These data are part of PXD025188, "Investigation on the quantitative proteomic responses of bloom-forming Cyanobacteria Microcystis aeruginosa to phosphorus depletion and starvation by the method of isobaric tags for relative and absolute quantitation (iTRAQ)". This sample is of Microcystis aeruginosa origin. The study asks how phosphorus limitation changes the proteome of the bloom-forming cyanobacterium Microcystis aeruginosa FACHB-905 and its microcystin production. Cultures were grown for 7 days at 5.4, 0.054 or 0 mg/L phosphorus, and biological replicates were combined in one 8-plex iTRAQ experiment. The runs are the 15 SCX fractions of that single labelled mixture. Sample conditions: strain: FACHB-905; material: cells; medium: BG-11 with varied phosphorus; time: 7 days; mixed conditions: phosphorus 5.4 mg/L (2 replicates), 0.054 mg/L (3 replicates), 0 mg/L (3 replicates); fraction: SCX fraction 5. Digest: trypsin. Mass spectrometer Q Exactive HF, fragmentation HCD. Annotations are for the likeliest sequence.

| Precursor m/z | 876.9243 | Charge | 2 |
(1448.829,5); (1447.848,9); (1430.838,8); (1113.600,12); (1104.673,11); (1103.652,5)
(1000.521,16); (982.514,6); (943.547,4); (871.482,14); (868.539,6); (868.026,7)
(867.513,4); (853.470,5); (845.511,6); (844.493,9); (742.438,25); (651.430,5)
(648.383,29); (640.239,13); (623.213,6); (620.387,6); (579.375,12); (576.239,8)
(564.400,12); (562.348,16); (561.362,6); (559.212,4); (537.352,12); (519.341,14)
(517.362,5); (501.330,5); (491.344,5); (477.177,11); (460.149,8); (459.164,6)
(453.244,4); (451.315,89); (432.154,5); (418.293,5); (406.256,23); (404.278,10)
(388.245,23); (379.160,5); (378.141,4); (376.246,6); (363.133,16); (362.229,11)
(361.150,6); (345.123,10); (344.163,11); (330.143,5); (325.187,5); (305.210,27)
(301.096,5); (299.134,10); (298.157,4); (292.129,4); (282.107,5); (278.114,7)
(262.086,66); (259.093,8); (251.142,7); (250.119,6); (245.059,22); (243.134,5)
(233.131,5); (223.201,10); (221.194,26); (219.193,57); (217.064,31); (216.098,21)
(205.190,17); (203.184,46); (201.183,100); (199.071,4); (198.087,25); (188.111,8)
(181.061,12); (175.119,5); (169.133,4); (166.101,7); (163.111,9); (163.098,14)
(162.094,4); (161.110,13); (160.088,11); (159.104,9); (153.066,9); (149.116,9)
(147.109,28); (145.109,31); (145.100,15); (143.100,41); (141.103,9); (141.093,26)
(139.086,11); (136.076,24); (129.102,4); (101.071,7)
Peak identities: 451.315 [y1 +K[iTRAQ8plex]], 579.375 [y2 +Q], 742.438 [y3 +Y], 871.482 [y4 +E], 1000.521 [y5 +E], 1113.600 [y6 +L], 262.086 [b2 +M[Oxidation]N], 363.133 [b3 +T], 477.177 [b4 +N], 640.239 [b5 +Y], 561.362 [y2-H2O], 562.348 [y2-NH3], 853.470 [y4-H2O], 982.514 [y5-H2O], 198.087 [b2-CH4SO], 245.059 [b2-NH3], 299.134 [b3-CH4SO], 345.123 [b3-H2O], 459.164 [b4-H2O], 460.149 [b4-NH3], 576.239 [b5-CH4SO], 623.213 [b5-NH3], 361.150 [internal TNY-H2O], 379.160 [internal TNY], 101.071 [imm. Q], 136.076 [imm. Y], 305.210 [cleaved tag]
Proposed sequence: M[Oxidation]NTNYLEEYQK[iTRAQ8plex] (secure, 99%)
PTMs: oxidation on M1 and an iTRAQ 8-plex tag on K11 | Calculated mass: 1751.8343 Da | Precursor error: -0.1 ppm | Explained intensity: 34% | Backbone bonds with an ion: 9 of 10 | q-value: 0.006 | Source protein: Thylakoid-associated protein (MAE_21600, B0JFX7) | Protein positions: 1-11 | Measured neutral mass: 1751.834 Da | Order taken from the database: M1-N2